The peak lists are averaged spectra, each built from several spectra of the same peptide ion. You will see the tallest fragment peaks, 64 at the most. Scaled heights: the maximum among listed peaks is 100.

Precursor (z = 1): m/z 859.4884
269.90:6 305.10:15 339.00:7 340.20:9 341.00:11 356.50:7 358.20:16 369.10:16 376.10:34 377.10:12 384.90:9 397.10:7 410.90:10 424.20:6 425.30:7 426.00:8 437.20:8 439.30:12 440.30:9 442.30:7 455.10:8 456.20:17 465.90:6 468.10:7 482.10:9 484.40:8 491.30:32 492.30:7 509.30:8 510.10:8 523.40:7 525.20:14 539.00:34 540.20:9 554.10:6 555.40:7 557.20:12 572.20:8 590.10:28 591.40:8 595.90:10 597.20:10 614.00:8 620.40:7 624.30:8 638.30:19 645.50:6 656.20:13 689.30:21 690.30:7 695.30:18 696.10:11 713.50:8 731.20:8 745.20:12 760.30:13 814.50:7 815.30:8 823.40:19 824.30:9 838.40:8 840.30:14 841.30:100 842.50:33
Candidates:
#1 VAVVDATGK | 99%
Modified residues: none
Formula: C37H66N10O13
Theoretical neutral mass: 858.4811 Da
Matched intensity: 41%
Bonds covered: 6 of 8
Protein: Protein YhgF (yhgF, P46837)
Position in protein: 342-350
Residues the ladder does not order: G8-K9
Marked peaks: 305.10 is y3; 358.20 is y4-H2O; 369.10 is b4; 376.10 is y4; 377.10 is y4 13C; 456.20 is a5; 491.30 is y5; 492.30 is y5 13C; 638.30 is b7-H2O; 656.20 is b7; 689.30 is y7; 690.30 is y7 13C; 695.30 is b8-H2O; 760.30 is y8; 841.30 is p-H2O

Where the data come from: The origin of the sample is Escherichia coli. The peptide ions were fragmented by CID. Fragment tolerance: 0.5 m/z.